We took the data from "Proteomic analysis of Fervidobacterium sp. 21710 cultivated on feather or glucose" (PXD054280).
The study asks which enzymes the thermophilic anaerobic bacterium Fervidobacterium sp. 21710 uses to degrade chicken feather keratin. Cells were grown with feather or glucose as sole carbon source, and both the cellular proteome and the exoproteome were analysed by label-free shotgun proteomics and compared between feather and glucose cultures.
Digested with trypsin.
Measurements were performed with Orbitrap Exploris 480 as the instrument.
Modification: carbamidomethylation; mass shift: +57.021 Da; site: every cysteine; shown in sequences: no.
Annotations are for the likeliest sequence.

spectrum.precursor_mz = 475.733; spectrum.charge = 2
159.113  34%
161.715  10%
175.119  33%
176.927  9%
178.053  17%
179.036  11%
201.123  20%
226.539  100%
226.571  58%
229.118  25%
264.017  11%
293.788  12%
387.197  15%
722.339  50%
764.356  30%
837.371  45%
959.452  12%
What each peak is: 175.119 y1 +R, 387.197 y3 +PD, 722.339 y6 +SFT, 837.371 y7 +D, 229.118 b2 +ID, 201.123 a2
Candidates: {"IDSFTPDR": 0.98}
Modifications: none; Molecular formula: C41H63N11O15; Calculated monoisotopic mass: 949.4505 Da; Intensity explained: 38%; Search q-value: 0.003; Protein match: Glutamate--tRNA ligase (gltX, A0A172T1T1); Residues: 273-280; Order not fixed by the main ion series: S3-T5, P6-D7